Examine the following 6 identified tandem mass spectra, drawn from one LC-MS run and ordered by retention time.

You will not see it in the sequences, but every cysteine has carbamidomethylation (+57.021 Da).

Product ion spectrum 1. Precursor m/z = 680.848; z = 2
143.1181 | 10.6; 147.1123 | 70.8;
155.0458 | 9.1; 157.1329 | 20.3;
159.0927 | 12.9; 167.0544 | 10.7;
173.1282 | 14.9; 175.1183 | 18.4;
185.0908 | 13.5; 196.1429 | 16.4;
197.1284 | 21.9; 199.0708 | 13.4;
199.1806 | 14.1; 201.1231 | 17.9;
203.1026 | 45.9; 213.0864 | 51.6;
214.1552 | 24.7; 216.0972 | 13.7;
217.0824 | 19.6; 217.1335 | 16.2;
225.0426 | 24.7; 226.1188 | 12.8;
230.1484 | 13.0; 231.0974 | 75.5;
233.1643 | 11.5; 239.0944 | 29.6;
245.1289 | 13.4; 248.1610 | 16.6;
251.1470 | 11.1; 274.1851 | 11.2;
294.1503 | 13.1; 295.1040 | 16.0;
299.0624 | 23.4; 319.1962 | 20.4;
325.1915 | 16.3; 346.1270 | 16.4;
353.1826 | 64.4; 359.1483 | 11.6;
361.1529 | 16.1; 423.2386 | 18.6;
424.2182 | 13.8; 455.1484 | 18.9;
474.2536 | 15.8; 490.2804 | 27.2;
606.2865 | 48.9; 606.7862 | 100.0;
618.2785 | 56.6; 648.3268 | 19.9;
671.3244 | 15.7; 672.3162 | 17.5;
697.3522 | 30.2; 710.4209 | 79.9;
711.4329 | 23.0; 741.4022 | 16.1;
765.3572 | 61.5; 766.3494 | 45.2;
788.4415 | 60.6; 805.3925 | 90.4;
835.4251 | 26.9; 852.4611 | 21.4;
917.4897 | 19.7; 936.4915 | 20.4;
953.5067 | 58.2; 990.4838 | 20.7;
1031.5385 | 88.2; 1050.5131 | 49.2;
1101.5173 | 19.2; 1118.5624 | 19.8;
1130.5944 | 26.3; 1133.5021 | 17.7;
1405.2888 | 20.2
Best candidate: TEVNEGLQMLAR
ID confidence: secure, 99%
Molecular formula: C56H97N17O20S
Precursor neutral mass: 1359.681 Da
Peaks accounted for:
| m/z | ion |
|---|---|
| 175.1183 | y1 |
| 203.1026 | a2 |
| 213.0864 | b2-H2O |
| 231.0974 | b2 |
| 490.2804 | y4 |
| 788.4415 | y7 |
| 917.4897 | y8 |
| 1031.5385 | y9 |
| 1130.5944 | y10 |

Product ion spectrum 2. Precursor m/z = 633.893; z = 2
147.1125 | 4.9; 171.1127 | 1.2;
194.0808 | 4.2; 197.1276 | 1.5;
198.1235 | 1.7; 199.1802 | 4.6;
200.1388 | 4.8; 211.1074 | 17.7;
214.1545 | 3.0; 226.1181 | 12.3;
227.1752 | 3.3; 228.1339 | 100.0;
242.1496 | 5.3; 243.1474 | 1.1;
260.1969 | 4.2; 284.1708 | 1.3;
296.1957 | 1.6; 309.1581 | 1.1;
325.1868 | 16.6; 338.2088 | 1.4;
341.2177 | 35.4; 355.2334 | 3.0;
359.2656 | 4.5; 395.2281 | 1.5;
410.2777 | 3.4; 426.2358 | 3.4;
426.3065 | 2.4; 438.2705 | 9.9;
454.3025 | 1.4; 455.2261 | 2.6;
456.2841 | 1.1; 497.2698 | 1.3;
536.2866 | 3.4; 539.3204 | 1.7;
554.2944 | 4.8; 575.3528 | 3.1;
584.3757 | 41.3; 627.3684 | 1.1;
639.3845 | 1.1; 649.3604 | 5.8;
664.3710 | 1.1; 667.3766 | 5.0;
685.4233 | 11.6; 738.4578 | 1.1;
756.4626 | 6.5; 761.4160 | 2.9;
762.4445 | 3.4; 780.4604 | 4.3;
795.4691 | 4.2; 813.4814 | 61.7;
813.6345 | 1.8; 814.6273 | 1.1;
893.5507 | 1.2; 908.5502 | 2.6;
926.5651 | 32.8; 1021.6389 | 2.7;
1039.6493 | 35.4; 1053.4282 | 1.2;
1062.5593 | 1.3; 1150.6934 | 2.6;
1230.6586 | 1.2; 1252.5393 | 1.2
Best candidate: VQLLGATPQVIK
ID confidence: secure, 99%
Molecular formula: C58H103N15O16
Precursor neutral mass: 1265.771 Da
Peaks accounted for:
| m/z | ion |
|---|---|
| 147.1125 | y1 |
| 171.1127 | int LG |
| 198.1235 | int PQ-CO |
| 199.1802 | int LL-CO |
| 200.1388 | a2 |
| 211.1074 | b2-NH3 |
| 214.1545 | int QL-CO |
| 226.1181 | int PQ |
| 227.1752 | int LL |
| 228.1339 | b2 |
| 242.1496 | int QL |
| 260.1969 | y2 |
| 325.1868 | int PQV |
| 341.2177 | b3 |
| 355.2334 | int QLL |
| 359.2656 | y3 |
| 426.2358 | int TPQV |
| 426.3065 | a4 |
| 438.2705 | int PQVI |
| 454.3025 | b4 |
| 575.3528 | y11-H2O^2 |
| 584.3757 | y5 |
| 685.4233 | y6 |
| 756.4626 | y7 |
| 762.4445 | b8-H2O |
| 780.4604 | b8 |
| 795.4691 | y8-H2O |
| 813.4814 | y8 |
| 908.5502 | y9-H2O |
| 926.5651 | y9 |
| 1021.6389 | y10-H2O |
| 1039.6493 | y10 |

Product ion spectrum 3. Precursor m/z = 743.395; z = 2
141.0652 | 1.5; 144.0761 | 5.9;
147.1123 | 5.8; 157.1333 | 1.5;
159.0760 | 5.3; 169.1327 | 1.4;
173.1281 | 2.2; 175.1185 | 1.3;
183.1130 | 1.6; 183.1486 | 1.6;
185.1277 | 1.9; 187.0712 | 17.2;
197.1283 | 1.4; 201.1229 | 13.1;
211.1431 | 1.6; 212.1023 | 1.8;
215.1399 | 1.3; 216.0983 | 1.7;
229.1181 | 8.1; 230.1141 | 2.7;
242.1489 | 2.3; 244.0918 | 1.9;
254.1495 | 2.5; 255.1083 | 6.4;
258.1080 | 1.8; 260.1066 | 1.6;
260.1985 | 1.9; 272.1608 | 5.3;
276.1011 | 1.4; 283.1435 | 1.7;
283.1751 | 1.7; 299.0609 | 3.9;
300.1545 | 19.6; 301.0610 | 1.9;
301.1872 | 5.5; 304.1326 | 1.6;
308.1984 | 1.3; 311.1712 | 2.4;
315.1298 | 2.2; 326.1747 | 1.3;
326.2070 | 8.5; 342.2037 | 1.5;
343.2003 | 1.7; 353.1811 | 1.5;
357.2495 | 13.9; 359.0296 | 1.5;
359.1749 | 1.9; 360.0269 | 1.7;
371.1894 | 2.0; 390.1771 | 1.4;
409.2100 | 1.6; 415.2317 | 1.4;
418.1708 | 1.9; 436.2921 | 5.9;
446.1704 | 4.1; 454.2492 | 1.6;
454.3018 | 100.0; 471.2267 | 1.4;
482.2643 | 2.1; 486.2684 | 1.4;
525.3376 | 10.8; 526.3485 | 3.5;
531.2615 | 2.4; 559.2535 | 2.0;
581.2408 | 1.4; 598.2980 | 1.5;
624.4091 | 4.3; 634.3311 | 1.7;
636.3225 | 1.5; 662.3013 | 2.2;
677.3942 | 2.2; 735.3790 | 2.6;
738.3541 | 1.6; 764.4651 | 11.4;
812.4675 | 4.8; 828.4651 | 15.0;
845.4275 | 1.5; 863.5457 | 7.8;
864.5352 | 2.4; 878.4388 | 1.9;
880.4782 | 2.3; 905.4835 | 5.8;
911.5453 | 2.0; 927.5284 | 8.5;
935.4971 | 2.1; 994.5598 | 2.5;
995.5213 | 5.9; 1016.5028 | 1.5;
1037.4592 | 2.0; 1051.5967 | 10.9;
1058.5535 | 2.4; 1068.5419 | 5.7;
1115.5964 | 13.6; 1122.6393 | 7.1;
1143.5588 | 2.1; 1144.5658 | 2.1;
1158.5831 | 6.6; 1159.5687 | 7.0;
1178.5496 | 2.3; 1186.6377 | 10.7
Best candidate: GEIAGMVGM[Oxidation]VAPPLK
ID confidence: secure, 98%
Molecular formula: C65H112N16O19S2
Precursor neutral mass: 1484.775 Da
Peaks accounted for:
| m/z | ion |
|---|---|
| 147.1123 | y1 |
| 157.1333 | int IA-CO |
| 159.0760 | a2 |
| 183.1486 | int PL-CO |
| 185.1277 | int IA |
| 187.0712 | b2 |
| 211.1431 | int PL |
| 242.1489 | int IAG |
| 260.1066 | int AGM |
| 260.1985 | y2 |
| 272.1608 | a3 |
| 300.1545 | b3 |
| 304.1326 | int VGM[Oxidation] |
| 308.1984 | int PPL |
| 353.1811 | b4-H2O |
| 357.2495 | y3 |
| 359.1749 | int AGMV |
| 371.1894 | b4 |
| 436.2921 | y4-H2O |
| 454.3018 | y4 |
| 525.3376 | y5 |
| 531.2615 | a6 |
| 559.2535 | b6 |
| 624.4091 | y6 |
| 764.4651 | y8-CH4SO |
| 828.4651 | y8 |
| 927.5284 | y9 |
| 1051.5967 | y11-CH4SO |
| 1115.5964 | y11 |
| 1122.6393 | y12-CH4SO |
| 1186.6377 | y12 |

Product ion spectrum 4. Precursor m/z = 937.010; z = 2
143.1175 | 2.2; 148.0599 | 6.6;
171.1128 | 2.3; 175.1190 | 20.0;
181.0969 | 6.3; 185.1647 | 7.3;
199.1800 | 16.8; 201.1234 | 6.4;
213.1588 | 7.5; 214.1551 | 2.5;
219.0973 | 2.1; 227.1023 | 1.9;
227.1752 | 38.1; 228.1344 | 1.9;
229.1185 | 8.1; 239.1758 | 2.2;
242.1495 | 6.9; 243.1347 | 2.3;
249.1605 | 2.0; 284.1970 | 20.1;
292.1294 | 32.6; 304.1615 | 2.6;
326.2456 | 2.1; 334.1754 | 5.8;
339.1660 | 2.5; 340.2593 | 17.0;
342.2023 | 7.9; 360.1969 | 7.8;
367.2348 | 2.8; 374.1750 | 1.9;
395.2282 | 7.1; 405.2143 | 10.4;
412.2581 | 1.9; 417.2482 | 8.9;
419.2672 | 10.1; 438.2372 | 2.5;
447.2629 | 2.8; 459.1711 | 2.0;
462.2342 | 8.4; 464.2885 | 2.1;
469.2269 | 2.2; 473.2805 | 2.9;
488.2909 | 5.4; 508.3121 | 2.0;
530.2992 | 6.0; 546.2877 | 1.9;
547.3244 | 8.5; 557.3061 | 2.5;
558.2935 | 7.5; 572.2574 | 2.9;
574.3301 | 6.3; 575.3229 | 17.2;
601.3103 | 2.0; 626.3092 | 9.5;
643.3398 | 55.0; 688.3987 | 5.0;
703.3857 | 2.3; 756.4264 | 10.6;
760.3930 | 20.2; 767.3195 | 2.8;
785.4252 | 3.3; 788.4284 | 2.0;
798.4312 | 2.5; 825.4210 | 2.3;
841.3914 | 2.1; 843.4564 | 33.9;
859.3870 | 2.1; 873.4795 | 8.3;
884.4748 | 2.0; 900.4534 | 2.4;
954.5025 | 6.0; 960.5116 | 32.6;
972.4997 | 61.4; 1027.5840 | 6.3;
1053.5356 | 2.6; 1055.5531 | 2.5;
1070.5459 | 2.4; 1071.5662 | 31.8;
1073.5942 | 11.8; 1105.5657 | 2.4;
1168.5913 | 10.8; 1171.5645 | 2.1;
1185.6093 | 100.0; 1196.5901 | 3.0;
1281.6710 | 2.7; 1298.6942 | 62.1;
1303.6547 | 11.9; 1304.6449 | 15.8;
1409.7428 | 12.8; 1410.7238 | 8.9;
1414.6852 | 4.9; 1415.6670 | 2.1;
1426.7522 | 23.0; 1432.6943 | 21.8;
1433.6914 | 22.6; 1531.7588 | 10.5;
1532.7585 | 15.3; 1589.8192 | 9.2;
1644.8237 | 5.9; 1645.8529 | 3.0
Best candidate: LGIYQINVESLPELER
ID confidence: secure, 99%
Molecular formula: C84H137N21O27
Precursor neutral mass: 1872.005 Da
Peaks accounted for:
| m/z | ion |
|---|---|
| 143.1175 | a2 |
| 171.1128 | b2 |
| 175.1190 | y1 |
| 201.1234 | int SL |
| 214.1551 | int QI-CO |
| 227.1023 | int PE |
| 228.1344 | int IN |
| 229.1185 | int VE |
| 242.1495 | int QI |
| 243.1347 | int EL |
| 284.1970 | b3 |
| 292.1294 | int YQ |
| 304.1615 | y2 |
| 334.1754 | int GIY |
| 405.2143 | int IYQ |
| 417.2482 | y3 |
| 419.2672 | a4 |
| 447.2629 | b4 |
| 462.2342 | int GIYQ |
| 469.2269 | int PELE |
| 546.2877 | y4 |
| 547.3244 | a5 |
| 557.3061 | b5-H2O |
| 558.2935 | b5-NH3 |
| 575.3229 | b5 |
| 626.3092 | y5-NH3 |
| 643.3398 | y5 |
| 688.3987 | b6 |
| 756.4264 | y6 |
| 785.4252 | b7-NH3 |
| 843.4564 | y7 |
| 972.4997 | y8 |
| 1071.5662 | y9 |
| 1168.5913 | y10-NH3 |
| 1185.6093 | y10 |
| 1281.6710 | y11-NH3 |
| 1298.6942 | y11 |
| 1426.7522 | y12 |
| 1589.8192 | y13 |

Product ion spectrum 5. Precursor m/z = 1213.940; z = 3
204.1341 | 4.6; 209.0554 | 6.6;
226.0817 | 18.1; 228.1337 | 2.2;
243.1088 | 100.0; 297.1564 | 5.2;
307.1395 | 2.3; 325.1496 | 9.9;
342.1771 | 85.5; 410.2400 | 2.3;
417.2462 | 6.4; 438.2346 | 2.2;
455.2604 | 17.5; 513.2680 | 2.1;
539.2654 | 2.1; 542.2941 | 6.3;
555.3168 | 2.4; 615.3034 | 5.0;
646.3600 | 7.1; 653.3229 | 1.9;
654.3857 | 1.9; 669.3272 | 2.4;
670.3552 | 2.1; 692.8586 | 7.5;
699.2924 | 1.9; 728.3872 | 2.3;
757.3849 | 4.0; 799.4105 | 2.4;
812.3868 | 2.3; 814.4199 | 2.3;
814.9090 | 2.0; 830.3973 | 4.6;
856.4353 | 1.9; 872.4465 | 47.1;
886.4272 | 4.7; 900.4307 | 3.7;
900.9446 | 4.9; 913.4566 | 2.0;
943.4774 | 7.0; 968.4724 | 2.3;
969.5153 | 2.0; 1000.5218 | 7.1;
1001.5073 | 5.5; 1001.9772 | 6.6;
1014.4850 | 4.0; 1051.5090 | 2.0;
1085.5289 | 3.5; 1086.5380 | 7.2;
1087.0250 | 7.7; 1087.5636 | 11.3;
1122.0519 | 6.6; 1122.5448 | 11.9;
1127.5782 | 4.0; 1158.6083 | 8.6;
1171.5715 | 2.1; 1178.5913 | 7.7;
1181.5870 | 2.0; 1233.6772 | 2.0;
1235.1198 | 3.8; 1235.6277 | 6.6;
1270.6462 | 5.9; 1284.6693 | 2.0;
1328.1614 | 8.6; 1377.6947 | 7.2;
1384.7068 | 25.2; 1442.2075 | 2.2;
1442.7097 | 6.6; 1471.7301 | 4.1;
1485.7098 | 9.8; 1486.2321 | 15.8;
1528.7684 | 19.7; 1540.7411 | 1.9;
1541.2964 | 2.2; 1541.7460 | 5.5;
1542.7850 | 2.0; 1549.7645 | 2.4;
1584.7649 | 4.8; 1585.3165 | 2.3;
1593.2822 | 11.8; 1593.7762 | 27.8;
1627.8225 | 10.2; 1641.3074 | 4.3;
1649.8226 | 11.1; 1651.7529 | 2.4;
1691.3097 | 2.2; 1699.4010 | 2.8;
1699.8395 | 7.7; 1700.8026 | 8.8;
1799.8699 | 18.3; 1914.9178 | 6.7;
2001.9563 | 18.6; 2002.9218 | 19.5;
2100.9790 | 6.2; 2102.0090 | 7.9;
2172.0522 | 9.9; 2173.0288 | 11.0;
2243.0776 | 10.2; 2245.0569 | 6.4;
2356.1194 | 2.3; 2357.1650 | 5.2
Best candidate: NQVLSQSEVDALLAAVSDGDVGSPEASKPETQNVGK
ID confidence: secure, 99%
Molecular formula: C152H251N43O60
Precursor neutral mass: 3638.798 Da
Peaks accounted for:
| m/z | ion |
|---|---|
| 204.1341 | y2 |
| 226.0817 | b2-NH3 |
| 228.1337 | int QV |
| 243.1088 | b2 |
| 325.1496 | b3-NH3 |
| 342.1771 | b3 |
| 417.2462 | y4 |
| 438.2346 | b4-NH3 |
| 455.2604 | b4 |
| 513.2680 | int PEASK |
| 542.2941 | b5 |
| 646.3600 | y6 |
| 653.3229 | b6-NH3 |
| 670.3552 | b6 |
| 692.8586 | y13^2 |
| 757.3849 | b7 |
| 814.4199 | y16^2 |
| 872.4465 | y8 |
| 886.4272 | b8 |
| 900.4307 | y18^2 |
| 968.4724 | b9-NH3 |
| 1086.5380 | y22^2 |
| 1087.5636 | y10 |
| 1122.0519 | y23^2 |
| 1122.5448 | y23^2 M+1 |
| 1158.6083 | y11 |
| 1171.5715 | b11 |
| 1178.5913 | y24^2 |
| 1235.1198 | y25^2 |
| 1235.6277 | y25^2 M+1 |
| 1270.6462 | y26^2 |
| 1328.1614 | y27^2 |
| 1377.6947 | y28^2 |
| 1384.7068 | y13 |
| 1442.2075 | y29^2 |
| 1442.7097 | y29^2 M+1 |
| 1471.7301 | y14 |
| 1485.7098 | y30^2 |
| 1528.7684 | y15 |
| 1540.7411 | y31-H2O^2 |
| 1549.7645 | y31^2 |
| 1584.7649 | y32-NH3^2 |
| 1593.2822 | y32^2 |
| 1593.7762 | y32^2 M+1 |
| 1627.8225 | y16 |
| 1641.3074 | y33-NH3^2 |
| 1649.8226 | y33^2 |
| 1799.8699 | y18 |
| 1914.9178 | y19 |
| 2001.9563 | y20 |
| 2100.9790 | y21 |
| 2172.0522 | y22 |
| 2243.0776 | y23 |
| 2356.1194 | y24 |

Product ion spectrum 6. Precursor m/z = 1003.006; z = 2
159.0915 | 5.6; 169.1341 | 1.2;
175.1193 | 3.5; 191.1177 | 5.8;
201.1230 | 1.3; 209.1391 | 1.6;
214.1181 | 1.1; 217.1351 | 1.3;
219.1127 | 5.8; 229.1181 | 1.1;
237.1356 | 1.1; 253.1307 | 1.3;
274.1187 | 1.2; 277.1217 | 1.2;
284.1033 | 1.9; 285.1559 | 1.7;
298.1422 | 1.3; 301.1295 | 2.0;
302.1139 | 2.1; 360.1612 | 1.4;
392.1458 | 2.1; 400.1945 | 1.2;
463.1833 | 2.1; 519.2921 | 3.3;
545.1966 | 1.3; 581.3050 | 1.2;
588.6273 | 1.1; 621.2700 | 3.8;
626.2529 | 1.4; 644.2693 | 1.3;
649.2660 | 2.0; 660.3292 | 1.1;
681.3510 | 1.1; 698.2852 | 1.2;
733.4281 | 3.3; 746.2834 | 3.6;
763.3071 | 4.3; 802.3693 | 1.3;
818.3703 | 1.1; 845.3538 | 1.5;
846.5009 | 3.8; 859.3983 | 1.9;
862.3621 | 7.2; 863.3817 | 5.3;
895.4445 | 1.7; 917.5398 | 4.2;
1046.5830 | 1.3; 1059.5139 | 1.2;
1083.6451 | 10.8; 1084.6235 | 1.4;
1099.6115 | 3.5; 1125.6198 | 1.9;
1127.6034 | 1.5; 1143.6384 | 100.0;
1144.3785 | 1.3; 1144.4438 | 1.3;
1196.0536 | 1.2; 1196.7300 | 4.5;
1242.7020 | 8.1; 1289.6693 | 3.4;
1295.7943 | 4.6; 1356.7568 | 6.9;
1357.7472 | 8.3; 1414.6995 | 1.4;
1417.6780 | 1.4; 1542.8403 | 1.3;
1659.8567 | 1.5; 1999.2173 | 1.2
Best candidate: AFEDWNVPEALTIATTAR
ID confidence: secure, 99%
Molecular formula: C90H137N23O29
Precursor neutral mass: 2003.997 Da
Peaks accounted for:
| m/z | ion |
|---|---|
| 159.0915 | imm(W) |
| 175.1193 | y1 |
| 191.1177 | a2 |
| 214.1181 | int NV |
| 219.1127 | b2 |
| 274.1187 | int DW-CO |
| 298.1422 | int PEA |
| 301.1295 | int WN |
| 302.1139 | int DW |
| 392.1458 | int FED |
| 463.1833 | b4 |
| 519.2921 | y5 |
| 545.1966 | int EDWN |
| 621.2700 | a5 |
| 649.2660 | b5 |
| 733.4281 | y7 |
| 746.2834 | b6-NH3 |
| 763.3071 | b6 |
| 845.3538 | b7-NH3 |
| 846.5009 | y8 |
| 862.3621 | b7 |
| 917.5398 | y9 |
| 1046.5830 | y10 |
| 1125.6198 | y11-H2O |
| 1143.6384 | y11 |
| 1242.7020 | y12 |
| 1356.7568 | y13 |
| 1542.8403 | y14 |

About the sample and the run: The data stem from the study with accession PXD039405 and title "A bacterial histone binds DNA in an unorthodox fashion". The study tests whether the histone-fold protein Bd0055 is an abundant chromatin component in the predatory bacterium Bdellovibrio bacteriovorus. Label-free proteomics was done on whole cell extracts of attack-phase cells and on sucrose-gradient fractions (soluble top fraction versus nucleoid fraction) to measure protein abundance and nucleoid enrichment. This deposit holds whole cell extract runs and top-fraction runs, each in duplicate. The sample: organism: Bdellovibrio bacteriovorus; material: cells; extract: whole cell extract; method: Q Exactive, HCD, 120 min gradient. Digestion enzyme: trypsin. Spectra were acquired by HCD fragmentation.